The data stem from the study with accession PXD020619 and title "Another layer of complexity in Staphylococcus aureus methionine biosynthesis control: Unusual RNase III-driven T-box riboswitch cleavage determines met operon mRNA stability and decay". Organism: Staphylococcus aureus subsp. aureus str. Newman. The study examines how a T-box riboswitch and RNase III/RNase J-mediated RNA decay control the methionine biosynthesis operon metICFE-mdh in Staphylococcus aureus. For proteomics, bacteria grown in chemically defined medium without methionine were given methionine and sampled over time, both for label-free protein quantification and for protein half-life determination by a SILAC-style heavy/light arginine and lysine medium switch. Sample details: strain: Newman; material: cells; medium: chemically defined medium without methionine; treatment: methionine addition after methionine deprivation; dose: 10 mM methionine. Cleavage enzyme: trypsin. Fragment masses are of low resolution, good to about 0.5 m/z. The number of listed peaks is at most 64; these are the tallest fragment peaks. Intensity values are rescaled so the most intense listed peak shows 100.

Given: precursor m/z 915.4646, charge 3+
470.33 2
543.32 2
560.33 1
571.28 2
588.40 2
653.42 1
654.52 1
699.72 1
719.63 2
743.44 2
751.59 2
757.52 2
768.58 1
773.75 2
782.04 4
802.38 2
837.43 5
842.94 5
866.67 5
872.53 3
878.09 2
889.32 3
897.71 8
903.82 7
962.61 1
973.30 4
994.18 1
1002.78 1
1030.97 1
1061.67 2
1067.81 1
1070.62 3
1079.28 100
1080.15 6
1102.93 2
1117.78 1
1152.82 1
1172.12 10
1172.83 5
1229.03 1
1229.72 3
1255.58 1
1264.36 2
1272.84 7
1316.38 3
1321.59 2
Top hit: ISSNWPDNVSVFSNK[Label:13C(6)15N(2)]VETYEAITK[Label:13C(6)15N(2)] [very high, 99%]
Mods: a heavy SILAC label on K15 and a heavy SILAC label on K24; Elemental formula: C110[13C]12H186N26[15N]4O41; Monoisotopic mass: 2743.3676 Da; Error: +1.6 ppm; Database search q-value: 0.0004; Protein match: Uncharacterized protein (NWMN_1736, A0A0H3K974); Protein positions: 101-124; Protein's organism: Staphylococcus aureus; Precursor neutral mass: 2743.372 Da; Order taken from the database: S3-N4, P6-D7, N8-V9, S10-V11, F12-K15, V16-K24
Peaks accounted for: 1061.67 [y(9)], 773.75 [y(13)^2], 866.67 [y(15)^2], 973.30 [y(17)^2], 1079.28 [y(19)^2], 1172.12 [y(20)^2], 1272.84 [y(22)^2], 1316.38 [y(23)^2], 588.40 [b(5)]